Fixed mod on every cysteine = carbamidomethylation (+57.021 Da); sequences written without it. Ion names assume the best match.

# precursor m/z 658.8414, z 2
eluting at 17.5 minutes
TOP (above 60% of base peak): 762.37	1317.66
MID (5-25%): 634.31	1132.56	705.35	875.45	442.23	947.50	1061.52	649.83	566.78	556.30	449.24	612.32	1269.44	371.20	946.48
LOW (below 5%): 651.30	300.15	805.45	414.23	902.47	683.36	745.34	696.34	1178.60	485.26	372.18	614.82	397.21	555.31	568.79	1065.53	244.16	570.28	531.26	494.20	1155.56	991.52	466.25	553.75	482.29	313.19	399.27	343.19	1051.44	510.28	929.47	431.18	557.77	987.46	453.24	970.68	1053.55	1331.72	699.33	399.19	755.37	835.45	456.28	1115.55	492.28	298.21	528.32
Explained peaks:
762.37,y_8
634.31,y_6
1132.56,y_12
705.35,y_7
875.45,y_9
442.23,b_5
1061.52,y_11
649.83,p-H2O^2
566.78,y_12^2
449.24,y_4
612.32,b_7
371.20,b_4
946.48,y_10
300.15,int LAD
683.36,b_8
745.34,y_8-NH3
614.82,y_13-NH3^2
555.31,b_6
1065.53,b_12-H2O
531.26,y_11^2
343.19,a_4
929.47,y_10-NH3
431.18,int QSQS
557.77,y_12-H2O^2
1115.55,y_12-NH3
Sequence: ALADALGAGQSQSK
Reliability: confident
Modified residues: none
Chemical formula: C54H93N17O21
Monoisotopic mass: 1315.6732 Da
Precursor mass error: -3.8 ppm
Explained intensity: 57%
Cleavages seen: 8 of 13
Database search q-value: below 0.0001
Protein's organism: Periconia digitata

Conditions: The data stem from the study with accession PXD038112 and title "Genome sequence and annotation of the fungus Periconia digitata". The sample was taken from Periconia digitata. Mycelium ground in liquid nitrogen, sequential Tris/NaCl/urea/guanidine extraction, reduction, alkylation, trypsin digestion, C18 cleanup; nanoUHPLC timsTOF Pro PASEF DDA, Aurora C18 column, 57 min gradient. Conditions of this sample: strain: Y3 (CNCM I-4278); material: mycelium. Digested with trypsin. Spectra were acquired on timsTOF Pro.